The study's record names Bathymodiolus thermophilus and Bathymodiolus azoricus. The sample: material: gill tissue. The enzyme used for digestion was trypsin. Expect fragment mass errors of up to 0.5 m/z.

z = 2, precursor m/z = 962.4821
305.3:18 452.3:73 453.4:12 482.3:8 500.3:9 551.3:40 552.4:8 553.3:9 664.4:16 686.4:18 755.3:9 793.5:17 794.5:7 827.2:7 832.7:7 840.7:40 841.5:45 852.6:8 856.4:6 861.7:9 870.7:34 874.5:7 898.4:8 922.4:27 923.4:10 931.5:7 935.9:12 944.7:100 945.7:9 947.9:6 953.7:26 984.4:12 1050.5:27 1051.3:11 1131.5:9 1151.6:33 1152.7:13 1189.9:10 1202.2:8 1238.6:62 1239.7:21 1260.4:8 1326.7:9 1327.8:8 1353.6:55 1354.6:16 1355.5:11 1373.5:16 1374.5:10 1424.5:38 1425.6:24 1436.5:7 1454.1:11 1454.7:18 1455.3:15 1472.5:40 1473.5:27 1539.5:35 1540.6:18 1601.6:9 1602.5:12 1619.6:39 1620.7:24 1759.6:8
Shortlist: {"IASLDADSTQEELVFSAK": 0.99}
Error: +1.2 ppm
Matched intensity: 62%
Cleavages seen: 14 of 17
Precursor neutral mass: 1922.950 Da
Stretches of unproven order: I1-A2, S16-K18
Assignments:
305.3 18 y3
452.3 73 y4
453.4 12 y4 M+1
482.3 8 b5-H2O
500.3 9 b5
551.3 40 y5
552.4 8 y5 M+1
553.3 9 b6-H2O
664.4 16 y6
686.4 18 b7
755.3 9 b8-H2O
793.5 17 y7
794.5 7 y7 M+1
827.2 7 y15 2+
832.7 7 ?
840.7 40 ?
841.5 45 ?
852.6 8 ?
856.4 6 b9-H2O
861.7 9 ?
870.7 34 y16 2+
874.5 7 b9
898.4 8 ?
922.4 27 y8
923.4 10 y8 M+1
931.5 7 ?
935.9 12 ?
944.7 100 ?
945.7 9 ?
947.9 6 ?
953.7 26 prec-H2O 2+
984.4 12 b10-H2O
1050.5 27 y9
1051.3 11 y9 M+1
1131.5 9 b11
1151.6 33 y10
1152.7 13 y10 M+1
1189.9 10 ?
1202.2 8 ?
1238.6 62 y11
1239.7 21 y11 M+1
1260.4 8 b12
1326.7 9 ?
1327.8 8 ?
1353.6 55 y12
1354.6 16 y12 M+1
1355.5 11 ?
1373.5 16 b13
1374.5 10 b13 M+1
1424.5 38 y13
1425.6 24 y13 M+1
1436.5 7 ?
1454.1 11 ?
1454.7 18 b14-H2O
1455.3 15 ?
1472.5 40 ?
1473.5 27 ?
1539.5 35 y14
1540.6 18 y14 M+1
1601.6 9 ?
1602.5 12 ?
1619.6 39 ?
1620.7 24 ?
1759.6 8 ?